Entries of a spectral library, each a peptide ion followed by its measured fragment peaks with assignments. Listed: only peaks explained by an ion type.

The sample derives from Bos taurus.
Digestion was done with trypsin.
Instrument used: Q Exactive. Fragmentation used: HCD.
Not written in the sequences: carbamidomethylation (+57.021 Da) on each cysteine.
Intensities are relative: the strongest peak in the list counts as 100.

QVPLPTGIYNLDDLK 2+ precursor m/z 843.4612
(147.112 : 22) y1
(171.112 : 13) int(GI)
(183.149 : 46) int(PL-CO)
(199.108 : 11) int(PT)
(200.139 : 75) a2
(210.123 : 16) b2-H2O
(211.143 : 27) int(PL)
(228.135 : 35) b2
(260.196 : 24) y2
(308.160 : 22) b3-NH3
(325.185 : 10) b3
(369.211 : 11) int(LPTG)
(420.260 : 9) b4-H2O
(615.818 : 8) y11-H2O^2
(624.828 : 100) y11^2
(717.368 : 12) y6
(729.896 : 22) y13^2
(834.445 : 18) p-H2O^2
(834.942 : 24) p-NH3^2
(880.437 : 28) y7
(1050.543 : 15) y9
(1051.546 : 15) y9 13C
(1151.598 : 12) y10
(1152.602 : 12) y10 13C
(1248.650 : 87) y11
(1458.798 : 62) y13
Posterior probability: 99%